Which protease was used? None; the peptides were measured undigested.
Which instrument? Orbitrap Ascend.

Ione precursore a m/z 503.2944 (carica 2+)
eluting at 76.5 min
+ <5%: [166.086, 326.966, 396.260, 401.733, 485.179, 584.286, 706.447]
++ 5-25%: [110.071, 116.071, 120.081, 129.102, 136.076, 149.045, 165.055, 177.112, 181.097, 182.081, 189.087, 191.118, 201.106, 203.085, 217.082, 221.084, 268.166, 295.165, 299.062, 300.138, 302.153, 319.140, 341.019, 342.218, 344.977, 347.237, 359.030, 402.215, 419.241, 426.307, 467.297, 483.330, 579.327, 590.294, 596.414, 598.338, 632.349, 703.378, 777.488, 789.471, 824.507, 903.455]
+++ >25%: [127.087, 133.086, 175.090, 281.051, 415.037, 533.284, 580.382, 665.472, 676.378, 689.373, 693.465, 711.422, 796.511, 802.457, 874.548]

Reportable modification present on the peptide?
No, none.

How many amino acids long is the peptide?
9 residues long.

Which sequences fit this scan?
- MPAVKAIIY [0.99]

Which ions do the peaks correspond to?
136.076: imm. Y, 182.081: y1, 201.106: a2, 295.165: y2, 300.138: b3, 598.338: b6, 706.447: y6, 711.422: b7, 777.488: y7, 796.511: a8, 824.507: b8, 874.548: y8

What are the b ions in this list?
b3, b6, b7 and b8.